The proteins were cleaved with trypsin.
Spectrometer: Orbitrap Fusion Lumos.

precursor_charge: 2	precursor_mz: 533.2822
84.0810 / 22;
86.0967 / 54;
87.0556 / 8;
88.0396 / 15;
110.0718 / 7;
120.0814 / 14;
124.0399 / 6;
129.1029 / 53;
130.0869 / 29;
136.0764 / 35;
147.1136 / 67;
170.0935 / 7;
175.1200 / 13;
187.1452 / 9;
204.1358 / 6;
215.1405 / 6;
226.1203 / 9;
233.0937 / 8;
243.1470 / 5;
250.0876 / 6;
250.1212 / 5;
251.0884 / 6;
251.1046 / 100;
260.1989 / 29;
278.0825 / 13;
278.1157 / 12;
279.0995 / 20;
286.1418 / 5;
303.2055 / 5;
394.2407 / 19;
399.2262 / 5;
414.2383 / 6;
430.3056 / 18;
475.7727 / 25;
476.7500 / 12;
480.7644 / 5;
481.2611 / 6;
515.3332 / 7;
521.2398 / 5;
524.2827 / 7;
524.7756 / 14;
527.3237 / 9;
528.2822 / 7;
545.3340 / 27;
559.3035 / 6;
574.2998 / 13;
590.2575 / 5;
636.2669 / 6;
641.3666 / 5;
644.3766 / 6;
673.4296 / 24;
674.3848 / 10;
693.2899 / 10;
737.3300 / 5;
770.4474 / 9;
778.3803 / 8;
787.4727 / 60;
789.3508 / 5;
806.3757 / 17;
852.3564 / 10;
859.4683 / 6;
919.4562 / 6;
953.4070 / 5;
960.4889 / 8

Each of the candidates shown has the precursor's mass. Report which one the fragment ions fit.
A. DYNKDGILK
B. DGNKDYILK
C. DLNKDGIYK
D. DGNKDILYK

A, peptide DYNKDGILK. Looking at matched b and y ions, we get 14 for A, 6 for B, 3 for C and 3 for D.

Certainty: 99%
Marked peaks: 251.10 a2; 147.11 y1; 787.47 y7; 86.10 imm L/I; 129.10 y1-H2O; 136.08 imm Y; 130.09 y1-NH3; 260.20 y2; 545.33 y5; 475.77 y8++; 673.43 y6; 84.08 imm K-NH3; 279.10 b2; 394.24 y7++; 430.31 y4; 806.38 b7; 88.04 a1; 524.78 p-NH3++; 278.12 YN internal; 693.29 b6; 527.32 y5-H2O; 770.45 y7-NH3; 87.06 imm N; 778.38 a7; 524.28 p-H2O++; 636.27 b5; 919.46 b8; 414.24 KDGI internal; 243.15 NK internal; 286.14 DGI internal; 789.35 b7-NH3; 399.23 DGIL internal; 250.12 YN-CO internal; 521.24 b4
Another precursor seems to contribute: LTDFNGEDR [z=2] - 175.12 y1; 215.14 b2; 590.26 y5; 737.33 y6; 852.36 y7; 953.41 y8